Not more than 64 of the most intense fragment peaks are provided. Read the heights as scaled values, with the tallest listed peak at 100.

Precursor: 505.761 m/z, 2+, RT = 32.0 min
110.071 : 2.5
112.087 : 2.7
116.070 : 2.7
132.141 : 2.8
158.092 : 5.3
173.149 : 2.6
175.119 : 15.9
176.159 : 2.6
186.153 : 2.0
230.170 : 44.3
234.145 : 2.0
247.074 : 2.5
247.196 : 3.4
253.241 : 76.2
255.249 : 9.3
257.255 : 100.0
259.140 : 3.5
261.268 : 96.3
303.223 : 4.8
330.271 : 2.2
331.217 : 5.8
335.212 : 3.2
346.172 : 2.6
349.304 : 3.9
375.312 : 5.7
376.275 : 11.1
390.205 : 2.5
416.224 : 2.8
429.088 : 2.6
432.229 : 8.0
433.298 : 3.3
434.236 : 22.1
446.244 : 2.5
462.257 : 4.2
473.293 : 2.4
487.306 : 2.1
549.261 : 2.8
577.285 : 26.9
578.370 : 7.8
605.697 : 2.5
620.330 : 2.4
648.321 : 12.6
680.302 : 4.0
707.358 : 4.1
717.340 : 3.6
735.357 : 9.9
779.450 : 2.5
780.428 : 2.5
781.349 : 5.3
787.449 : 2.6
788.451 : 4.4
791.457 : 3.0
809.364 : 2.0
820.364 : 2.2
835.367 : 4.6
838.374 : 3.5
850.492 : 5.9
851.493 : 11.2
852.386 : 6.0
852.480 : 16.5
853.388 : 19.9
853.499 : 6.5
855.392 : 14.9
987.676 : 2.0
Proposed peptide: [TMT6plex]-TMDASTR [almost certain]
PTMs: a TMT 6/10/11-plex tag on the N-terminus
Calculated monoisotopic mass: 1009.5065 Da
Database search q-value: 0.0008
Observed mass: 1009.507 Da
Peak annotations:
y1 175.12
y4 434.24
y5 549.26
y6 680.30
b1 331.22
b2 462.26
b3 577.29
b4 648.32
b5 735.36
y1-NH3 158.09
y2-NH3 259.14
y3-NH3 346.17
y4-H2O 416.22
b5-H2O 717.34
a1 303.22
a4 620.33
a5 707.36
immonium R-NH3 112.09
tag ion 230.17

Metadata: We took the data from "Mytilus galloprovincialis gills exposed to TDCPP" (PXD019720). Species of origin: Mytilus galloprovincialis. Sample details: run type: fraction series; material: gills; mixed conditions: control, solvent control (acetone) and TDCPP 10 µg/L at 7 and 28 days; extract: high pH reversed-phase peptide fraction; fraction: fraction 3. Proteolysis was carried out with trypsin. Measurements were performed with LTQ Orbitrap Elite as the instrument.